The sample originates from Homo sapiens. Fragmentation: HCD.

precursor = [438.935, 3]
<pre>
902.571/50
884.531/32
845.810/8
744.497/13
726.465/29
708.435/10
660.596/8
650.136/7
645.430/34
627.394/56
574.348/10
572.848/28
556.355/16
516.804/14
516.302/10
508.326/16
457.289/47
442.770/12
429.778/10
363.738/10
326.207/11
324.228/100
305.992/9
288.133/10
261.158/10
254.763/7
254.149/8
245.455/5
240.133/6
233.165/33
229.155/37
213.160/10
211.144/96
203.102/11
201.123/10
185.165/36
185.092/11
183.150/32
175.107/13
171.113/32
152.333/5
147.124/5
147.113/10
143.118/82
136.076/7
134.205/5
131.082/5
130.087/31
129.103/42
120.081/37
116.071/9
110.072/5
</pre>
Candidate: AVLFSAVAVGKPR (prob. 99%)
Formula: C61H103N17O15
Theoretical neutral mass: 1313.7820 Da
Matched intensity: 34%
Bonds covered: 7 of 12
Source protein: Serine/threonine-protein phosphatase PGAM5, mitochondrial (PGAM5, Q96HS1)
Residues: 20-32
Taxon: Homo sapiens
Neutral mass: 1313.783 Da
Order not shown by the fragments: A1-V2, S5-A6, G10-R13
Peak assignments:
ion	m/z
immonium F	120.081
a2	143.118
b2	171.113
y7^2+	363.738
y9^2+	442.770
y4	457.289
y10^2+	516.302
y5	556.355
y11^2+	572.848
y6	627.394
y7	726.465
y9	884.531